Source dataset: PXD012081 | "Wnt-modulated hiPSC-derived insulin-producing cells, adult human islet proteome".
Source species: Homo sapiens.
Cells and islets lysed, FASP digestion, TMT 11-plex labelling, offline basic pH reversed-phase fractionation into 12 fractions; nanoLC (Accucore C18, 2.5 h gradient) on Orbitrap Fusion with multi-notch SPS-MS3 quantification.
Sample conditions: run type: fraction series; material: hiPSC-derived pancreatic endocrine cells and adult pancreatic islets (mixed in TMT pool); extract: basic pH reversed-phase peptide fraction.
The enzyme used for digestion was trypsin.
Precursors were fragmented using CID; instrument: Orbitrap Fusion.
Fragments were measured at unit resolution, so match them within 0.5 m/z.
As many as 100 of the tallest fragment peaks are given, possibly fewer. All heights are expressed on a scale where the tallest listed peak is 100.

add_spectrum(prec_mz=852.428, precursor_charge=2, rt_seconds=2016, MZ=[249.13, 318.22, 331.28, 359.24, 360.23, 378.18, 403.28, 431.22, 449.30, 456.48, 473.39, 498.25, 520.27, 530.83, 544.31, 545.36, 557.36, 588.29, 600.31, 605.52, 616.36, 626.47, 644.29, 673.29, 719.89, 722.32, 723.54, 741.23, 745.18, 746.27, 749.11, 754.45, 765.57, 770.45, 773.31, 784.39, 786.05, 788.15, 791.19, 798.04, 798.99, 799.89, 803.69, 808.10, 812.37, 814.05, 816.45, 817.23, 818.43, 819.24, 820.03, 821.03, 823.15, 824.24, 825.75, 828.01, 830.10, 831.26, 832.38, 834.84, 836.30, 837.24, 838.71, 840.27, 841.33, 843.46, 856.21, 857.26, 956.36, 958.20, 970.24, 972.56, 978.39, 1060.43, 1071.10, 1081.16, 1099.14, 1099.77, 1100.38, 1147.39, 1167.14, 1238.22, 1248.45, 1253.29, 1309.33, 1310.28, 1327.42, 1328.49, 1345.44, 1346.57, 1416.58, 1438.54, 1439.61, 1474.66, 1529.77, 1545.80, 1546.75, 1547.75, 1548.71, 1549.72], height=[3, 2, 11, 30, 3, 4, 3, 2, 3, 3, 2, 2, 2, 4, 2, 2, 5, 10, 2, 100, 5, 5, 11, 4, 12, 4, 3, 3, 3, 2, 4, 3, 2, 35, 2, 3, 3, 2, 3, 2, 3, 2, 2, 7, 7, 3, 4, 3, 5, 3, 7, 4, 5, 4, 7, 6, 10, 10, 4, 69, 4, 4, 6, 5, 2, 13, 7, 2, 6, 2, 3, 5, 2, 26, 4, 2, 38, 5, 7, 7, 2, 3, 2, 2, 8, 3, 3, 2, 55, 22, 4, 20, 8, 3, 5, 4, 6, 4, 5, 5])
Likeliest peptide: [TMT6plex]-EPTSPDGGEPGYIR (confidence 0.99)
Modifications: a TMT 6/10/11-plex tag on the N-terminus
Molecular formula: C71[13C]4H115N18[15N]O26
Share of listed intensity explained: 46%
Bonds covered: 11 of 13
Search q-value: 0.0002
Protein: Phospholipid-transporting ATPase ABCA3 (ABCA3, Q99758)
Peak labels: a1 (331.28), b1 (359.24), b1 M+1 (360.23), b3 (557.36), y5-NH3 (588.29), y5 (605.52), b4 (644.29), b5 (741.23), y7-H2O (773.31), y7 (791.19), prec-H2O²⁺ (843.46), b6 (856.21), b6 M+1 (857.26), b8 (970.24), y10 (1060.43), b9 (1099.14), y11 (1147.39), y12 (1248.45), y13 (1345.44), y13 M+1 (1346.57), b12 (1416.58), b13 (1529.77)